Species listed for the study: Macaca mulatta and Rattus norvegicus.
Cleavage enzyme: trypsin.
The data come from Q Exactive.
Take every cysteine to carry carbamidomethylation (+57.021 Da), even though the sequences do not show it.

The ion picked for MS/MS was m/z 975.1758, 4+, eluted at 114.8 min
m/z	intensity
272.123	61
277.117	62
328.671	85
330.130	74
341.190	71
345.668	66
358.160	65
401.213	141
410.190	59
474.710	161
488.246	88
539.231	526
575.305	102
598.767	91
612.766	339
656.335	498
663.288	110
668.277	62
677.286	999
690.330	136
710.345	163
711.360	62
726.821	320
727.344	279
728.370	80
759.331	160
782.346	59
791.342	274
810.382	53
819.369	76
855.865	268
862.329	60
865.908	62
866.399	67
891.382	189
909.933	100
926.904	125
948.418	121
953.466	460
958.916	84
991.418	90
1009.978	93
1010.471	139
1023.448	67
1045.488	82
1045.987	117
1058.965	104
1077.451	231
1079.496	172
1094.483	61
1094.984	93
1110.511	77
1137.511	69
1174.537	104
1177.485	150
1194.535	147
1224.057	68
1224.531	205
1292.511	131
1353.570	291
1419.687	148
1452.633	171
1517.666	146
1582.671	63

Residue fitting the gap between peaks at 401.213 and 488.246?
The peaks are 87.033 apart, matching serine (S) with residue mass 87.032.

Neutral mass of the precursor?
Using (m/z − 1.00728) × 4, the mass is 3896.674 Da.

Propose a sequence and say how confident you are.
RPSPHDEEEFEVEEAAEAQAEPKDGS[+79.9663]PEAPASPER
P(correct): 99%

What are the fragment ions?
y3 (401.21), y4 (488.25), y6 (656.34), y6++ (328.67), y9 (953.47), y11 (1177.49), y12 (1292.51), y14 (1517.67), y14++ (759.33), y18++ (958.92), y19++ (1023.45), y20++ (1058.97), y21++ (1094.48), b3 (341.19), b5 (575.31), b6 (690.33), b6++ (345.67), b7 (819.37), b7++ (410.19), b8 (948.42), b8++ (474.71), b9 (1077.45), b9++ (539.23), b10 (1224.53), b10++ (612.77), b11 (1353.57), b11++ (677.29), b12 (1452.63), b12++ (726.82), b13++ (791.34), b14++ (855.87), b15++ (891.38), b16++ (926.90), b17++ (991.42), y7-NH3 (710.35), y11-H3PO4 (1079.50), y12-H3PO4 (1194.54), y14-H3PO4 (1419.69), y16-H3PO4++ (810.38), y18-H3PO4++ (909.93), y20-H3PO4++ (1009.98), y21-H3PO4++ (1045.49), y23-H3PO4++ (1174.54), y24-H3PO4++ (1224.06), b11-H2O++ (668.28), b13-H2O++ (782.35), internal EAA (272.12), internal EF (277.12), internal EEA (330.13), internal EVE (358.16), y21-H3PO4++ iso1 (1045.99), y21++ iso1 (1094.98)

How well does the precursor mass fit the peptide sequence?
Theoretical m/z = 975.1735, thus error = +2.3 ppm.

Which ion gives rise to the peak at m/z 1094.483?
m/z 1094.483 is identified as y21++, representing the last 21 residues (AAEAQAEPKDGSPEAPASPER), charge 2+.

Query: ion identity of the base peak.
You are looking at b11++ at m/z 677.286, which corresponds to the first 11 residues (RPSPHDEEEFE), charge 2+.